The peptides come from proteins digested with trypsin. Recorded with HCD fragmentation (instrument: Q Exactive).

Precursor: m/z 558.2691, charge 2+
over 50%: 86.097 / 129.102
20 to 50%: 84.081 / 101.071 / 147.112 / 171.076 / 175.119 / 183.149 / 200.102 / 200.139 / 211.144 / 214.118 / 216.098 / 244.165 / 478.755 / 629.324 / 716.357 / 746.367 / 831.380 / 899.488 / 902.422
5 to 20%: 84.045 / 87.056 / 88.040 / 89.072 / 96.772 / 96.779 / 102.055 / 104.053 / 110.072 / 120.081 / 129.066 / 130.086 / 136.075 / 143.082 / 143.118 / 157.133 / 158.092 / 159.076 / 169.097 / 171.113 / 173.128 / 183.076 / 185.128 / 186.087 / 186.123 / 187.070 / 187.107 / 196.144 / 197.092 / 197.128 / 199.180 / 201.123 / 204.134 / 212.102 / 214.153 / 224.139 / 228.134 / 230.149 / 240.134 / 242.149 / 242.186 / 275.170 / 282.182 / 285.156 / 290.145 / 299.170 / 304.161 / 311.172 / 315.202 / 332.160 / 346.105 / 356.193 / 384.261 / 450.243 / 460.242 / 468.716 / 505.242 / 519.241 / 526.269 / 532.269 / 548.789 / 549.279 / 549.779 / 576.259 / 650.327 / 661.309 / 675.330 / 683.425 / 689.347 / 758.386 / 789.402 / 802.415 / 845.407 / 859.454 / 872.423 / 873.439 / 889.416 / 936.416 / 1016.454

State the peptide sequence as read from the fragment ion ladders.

The neutral mass calculated from the precursor m/z 558.2691 and charge 2+ is 1114.524 Da.

From a start of water plus a proton (19.018), the y ions read from the C-terminal end:
y1 175.119: +156.101 = R
y2 290.145: +115.026 = D
y4 532.269: +242.124 = a gap that may be E + L/I, or K + N (this step gives no order)
y5 629.324: +97.055 = P
y6 716.357: +87.033 = S
y7 831.380: +115.023 = D
y8 902.422: +71.042 = A
y9 1016.454: +114.032 = N
Delta (MH+ - last y): 99.08 = V

b series, N-terminal residue first, counted from a proton (1.007):
b2 214.118: +213.111 = a gap that may be G + R, or N + V (this step gives no order)
b3 285.156: +71.038 = A

These singly charged ions give only part of the sequence: VNADSP(242.124 Da)DR.

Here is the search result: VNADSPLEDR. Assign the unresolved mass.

242.124 = LE (calculated 242.127)
The whole peptide comes to 1114.525 Da, against 1114.524 measured.

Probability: 0.99
Annotation: 175.12 = y1, 290.15 = y2, 532.27 = y4, 629.32 = y5, 716.36 = y6, 831.38 = y7, 902.42 = y8, 1016.45 = y9, 214.12 = b2, 285.16 = b3, 158.09 = y1-NH3, 197.09 = b2-NH3, 186.12 = a2, 84.05 = imm E-H2O, 86.10 = imm L/I, 87.06 = imm N, 88.04 = imm D, 102.06 = imm E